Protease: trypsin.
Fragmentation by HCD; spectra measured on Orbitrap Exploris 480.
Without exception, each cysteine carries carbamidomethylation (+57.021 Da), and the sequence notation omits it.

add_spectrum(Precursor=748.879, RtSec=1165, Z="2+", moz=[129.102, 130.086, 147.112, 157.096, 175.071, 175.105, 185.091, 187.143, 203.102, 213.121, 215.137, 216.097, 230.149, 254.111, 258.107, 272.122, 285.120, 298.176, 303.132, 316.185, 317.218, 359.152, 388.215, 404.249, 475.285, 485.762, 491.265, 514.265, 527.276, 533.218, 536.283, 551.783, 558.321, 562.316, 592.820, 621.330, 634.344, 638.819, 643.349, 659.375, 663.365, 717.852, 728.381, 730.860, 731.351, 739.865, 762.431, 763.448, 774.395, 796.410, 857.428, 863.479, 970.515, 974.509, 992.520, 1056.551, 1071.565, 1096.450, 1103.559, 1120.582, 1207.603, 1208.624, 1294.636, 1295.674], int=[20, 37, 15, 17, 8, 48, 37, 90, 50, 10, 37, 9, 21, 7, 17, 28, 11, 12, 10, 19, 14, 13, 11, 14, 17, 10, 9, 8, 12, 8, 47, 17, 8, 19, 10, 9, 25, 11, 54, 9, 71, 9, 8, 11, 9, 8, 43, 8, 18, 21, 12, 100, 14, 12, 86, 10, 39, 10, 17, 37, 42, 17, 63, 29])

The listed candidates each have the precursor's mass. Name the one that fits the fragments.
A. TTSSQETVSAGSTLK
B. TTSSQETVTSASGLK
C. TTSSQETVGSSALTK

B

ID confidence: near certain
Marked peaks: 129.10: y1-H2O; 130.09: y1-NH3; 147.11: y1; 175.07: internal SS; 175.11: a2; 185.09: b2-H2O; 203.10: b2; 216.10: internal SQ; 258.11: internal QE; 272.12: b3-H2O; 317.22: y3; 359.15: b4-H2O; 404.25: y4; 475.29: y5; 551.78: y11-H2O^2; 562.32: y6; 638.82: y13-H2O^2; 663.37: y7; 739.87: prec-H2O^2; 762.43: y8; 863.48: y9; 974.51: y10-H2O; 992.52: y10; 1103.56: y11-NH3; 1120.58: y11; 1207.60: y12; 1294.64: y13